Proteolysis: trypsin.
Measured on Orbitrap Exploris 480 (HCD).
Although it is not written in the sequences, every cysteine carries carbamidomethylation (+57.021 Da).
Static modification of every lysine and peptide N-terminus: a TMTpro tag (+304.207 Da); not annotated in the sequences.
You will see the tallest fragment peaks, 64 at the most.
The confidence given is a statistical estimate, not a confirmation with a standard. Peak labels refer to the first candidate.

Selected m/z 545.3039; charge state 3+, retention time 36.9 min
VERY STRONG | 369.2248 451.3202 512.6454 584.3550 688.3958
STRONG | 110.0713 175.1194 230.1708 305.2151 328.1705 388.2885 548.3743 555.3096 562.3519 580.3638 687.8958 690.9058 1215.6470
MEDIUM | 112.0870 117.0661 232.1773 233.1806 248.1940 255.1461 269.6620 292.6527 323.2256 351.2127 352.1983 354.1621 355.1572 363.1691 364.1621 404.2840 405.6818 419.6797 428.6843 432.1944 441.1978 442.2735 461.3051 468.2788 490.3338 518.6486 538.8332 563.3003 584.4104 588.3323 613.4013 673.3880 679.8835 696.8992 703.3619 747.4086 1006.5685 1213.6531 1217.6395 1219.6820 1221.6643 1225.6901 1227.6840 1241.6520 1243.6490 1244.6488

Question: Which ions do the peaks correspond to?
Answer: 175.12: y1 +R, 369.22: y3 +PP, 468.28: b1 +Y, 555.31: b2 +S, 255.15: y2-NH3, 351.21: y3-H2O, 352.20: y3-NH3, 584.36: b5-H3PO4++, 512.65: precursor-H3PO4+++, 112.09: imm R-NH3, 305.22: whole tag

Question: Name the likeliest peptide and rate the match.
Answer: YSPKT[+79.9663]PPR, 0.95

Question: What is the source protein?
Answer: RANBP2-like and GRIP domain-containing protein 1 (RGPD1, P0DJD0), residues 786 to 793; number of other genes with the same peptide: 4.